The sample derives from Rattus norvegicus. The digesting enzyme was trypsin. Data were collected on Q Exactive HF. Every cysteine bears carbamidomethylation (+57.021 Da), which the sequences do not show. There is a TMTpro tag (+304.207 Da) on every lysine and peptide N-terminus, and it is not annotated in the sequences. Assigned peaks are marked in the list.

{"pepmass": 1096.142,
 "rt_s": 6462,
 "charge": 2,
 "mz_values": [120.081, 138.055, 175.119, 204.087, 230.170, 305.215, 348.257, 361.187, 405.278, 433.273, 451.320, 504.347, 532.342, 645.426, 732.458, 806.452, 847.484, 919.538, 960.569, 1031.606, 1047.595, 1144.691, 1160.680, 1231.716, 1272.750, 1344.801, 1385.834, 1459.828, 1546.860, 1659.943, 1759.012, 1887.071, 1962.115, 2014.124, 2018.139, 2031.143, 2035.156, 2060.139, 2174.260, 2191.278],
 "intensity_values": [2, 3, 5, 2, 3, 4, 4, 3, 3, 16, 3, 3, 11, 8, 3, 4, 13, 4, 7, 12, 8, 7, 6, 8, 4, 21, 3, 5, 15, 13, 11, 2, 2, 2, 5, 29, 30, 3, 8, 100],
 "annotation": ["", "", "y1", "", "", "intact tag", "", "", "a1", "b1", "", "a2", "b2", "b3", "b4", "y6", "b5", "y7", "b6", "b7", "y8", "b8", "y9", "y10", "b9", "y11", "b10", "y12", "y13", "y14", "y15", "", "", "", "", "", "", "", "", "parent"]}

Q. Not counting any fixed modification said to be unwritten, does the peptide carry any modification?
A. Modifications to report: none.

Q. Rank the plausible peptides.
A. QVLSDLAIQIYQQLVR 99%